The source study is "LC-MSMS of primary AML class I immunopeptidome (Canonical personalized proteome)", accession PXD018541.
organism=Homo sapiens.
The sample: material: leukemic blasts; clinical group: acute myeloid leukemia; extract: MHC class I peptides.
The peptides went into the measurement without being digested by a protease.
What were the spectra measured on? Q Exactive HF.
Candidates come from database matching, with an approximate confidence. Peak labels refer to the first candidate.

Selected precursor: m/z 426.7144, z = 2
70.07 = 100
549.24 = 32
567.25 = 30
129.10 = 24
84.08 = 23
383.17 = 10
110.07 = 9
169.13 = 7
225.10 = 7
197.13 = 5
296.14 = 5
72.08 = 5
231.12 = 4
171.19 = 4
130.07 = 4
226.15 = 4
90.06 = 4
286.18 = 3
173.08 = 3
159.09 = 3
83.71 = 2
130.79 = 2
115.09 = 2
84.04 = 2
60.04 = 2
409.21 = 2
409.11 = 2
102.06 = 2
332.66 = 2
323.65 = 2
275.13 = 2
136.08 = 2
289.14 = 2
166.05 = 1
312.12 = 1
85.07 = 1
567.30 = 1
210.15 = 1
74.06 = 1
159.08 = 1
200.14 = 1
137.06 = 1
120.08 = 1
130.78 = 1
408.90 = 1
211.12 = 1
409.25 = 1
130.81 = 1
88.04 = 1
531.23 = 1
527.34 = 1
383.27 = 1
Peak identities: 90.06: y(1), 286.18: y(3), 225.10: b(2), 296.14: b(3), 383.17: b(4), 567.25: b(6), 332.66: b(7)++, 549.24: b(6)-H2O, 275.13: b(6)-H2O++, 323.65: b(7)-H2O++, 60.04: a(1), 159.08: internal AS, 169.13: internal PV-CO, 197.13: internal PV, 70.07: P immonium, 72.08: V immonium, 110.07: H immonium
Top candidate: SHASPSPVA, 99%
PTMs: none | Formula: C36H57N11O13 | Precursor error: +0.6 ppm | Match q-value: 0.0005 | Species: Homo sapiens | Neutral mass: 851.414 Da